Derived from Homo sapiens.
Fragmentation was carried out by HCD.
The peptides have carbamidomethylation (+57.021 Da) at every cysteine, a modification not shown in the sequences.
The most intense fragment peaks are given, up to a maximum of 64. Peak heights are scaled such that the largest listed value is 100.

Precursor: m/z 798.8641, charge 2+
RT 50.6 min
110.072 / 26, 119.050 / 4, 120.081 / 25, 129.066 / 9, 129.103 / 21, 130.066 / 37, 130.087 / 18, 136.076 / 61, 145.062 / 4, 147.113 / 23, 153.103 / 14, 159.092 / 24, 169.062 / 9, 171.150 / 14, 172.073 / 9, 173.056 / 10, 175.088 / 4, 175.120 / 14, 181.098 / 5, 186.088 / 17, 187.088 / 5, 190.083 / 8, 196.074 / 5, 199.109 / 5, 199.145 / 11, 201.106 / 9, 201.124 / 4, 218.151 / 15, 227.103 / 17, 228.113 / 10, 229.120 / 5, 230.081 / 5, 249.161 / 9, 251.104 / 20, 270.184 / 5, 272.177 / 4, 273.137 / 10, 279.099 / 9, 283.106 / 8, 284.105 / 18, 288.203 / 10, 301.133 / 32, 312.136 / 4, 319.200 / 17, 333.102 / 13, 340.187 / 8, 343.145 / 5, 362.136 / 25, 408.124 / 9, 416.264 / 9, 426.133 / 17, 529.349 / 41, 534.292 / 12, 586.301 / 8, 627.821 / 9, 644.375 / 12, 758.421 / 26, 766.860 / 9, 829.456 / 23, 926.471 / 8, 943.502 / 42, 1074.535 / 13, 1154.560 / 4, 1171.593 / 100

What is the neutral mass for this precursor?
Mass (neutral) 1595.714 Da, computed as (m/z − 1.00728) × 2.

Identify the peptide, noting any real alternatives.
DYM[Oxidation]PMNANDLQLR
Chance of being right: 0.99

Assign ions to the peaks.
[(1171.59, "y10"), (136.08, "Imm-Y"), (943.50, "y8"), (529.35, "y4"), (758.42, "y6"), (362.14, "b3-CH4SO"), (829.46, "y7"), (251.10, "a2"), (186.09, "int. NA"), (426.13, "b3"), (175.12, "y1"), (1074.54, "y9"), (644.38, "y5"), (288.20, "y2"), (416.26, "y3"), (279.10, "b2"), (766.86, "parent-CH4SO++"), (408.12, "b3-H2O"), (586.30, "y10++"), (926.47, "y8-NH3"), (229.12, "int. DL"), (343.15, "int. PMN"), (1154.56, "y10-NH3"), (201.12, "int. DL-CO")]

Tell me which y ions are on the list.
y1, y2, y3, y4, y5, y6, y7, y8, y9 and y10.